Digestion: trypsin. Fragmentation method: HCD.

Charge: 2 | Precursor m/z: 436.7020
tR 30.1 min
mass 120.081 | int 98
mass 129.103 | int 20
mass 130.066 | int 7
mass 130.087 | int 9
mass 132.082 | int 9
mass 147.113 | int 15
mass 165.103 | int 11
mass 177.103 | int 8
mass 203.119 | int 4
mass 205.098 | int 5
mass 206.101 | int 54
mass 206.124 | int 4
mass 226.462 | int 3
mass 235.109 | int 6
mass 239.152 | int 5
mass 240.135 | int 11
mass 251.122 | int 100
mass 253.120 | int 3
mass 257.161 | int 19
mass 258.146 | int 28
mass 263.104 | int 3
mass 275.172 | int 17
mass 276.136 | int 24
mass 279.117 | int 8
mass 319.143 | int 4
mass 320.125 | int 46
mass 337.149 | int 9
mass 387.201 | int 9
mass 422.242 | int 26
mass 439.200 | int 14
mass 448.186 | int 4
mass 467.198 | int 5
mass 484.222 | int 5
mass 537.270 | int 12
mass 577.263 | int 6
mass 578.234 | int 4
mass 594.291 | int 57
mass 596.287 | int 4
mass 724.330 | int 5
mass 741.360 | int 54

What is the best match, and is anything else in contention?
MFGDFQK
Match confidence: 99%
Runners-up: -

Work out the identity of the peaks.
m/z 147.113: y1 +K
m/z 275.172: y2 +Q
m/z 422.242: y3 +F
m/z 537.270: y4 +D
m/z 594.291: y5 +G
m/z 741.360: y6 +F
m/z 279.117: b2 +MF
m/z 129.103: y1-H2O
m/z 130.087: y1-NH3
m/z 257.161: y2-H2O
m/z 258.146: y2-NH3
m/z 577.263: y5-NH3
m/z 724.330: y6-NH3
m/z 251.122: a2
m/z 177.103: internal-FG-CO
m/z 205.098: internal-FG
m/z 235.109: internal-DF-CO
m/z 263.104: internal-DF
m/z 276.136: internal-FQ
m/z 320.125: internal-FGD
m/z 448.186: internal-GDFQ
m/z 467.198: internal-FGDF
m/z 120.081: imm. F

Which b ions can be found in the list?
b2.

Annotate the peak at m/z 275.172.
The peak at m/z 275.172 is y2: the last 2 residues (QK), charge 1+.

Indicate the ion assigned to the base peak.
The signal at m/z 251.122 corresponds to a2, namely the first 2 residues (MF), charge 1+, minus CO.

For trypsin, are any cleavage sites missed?
The peptide contains none.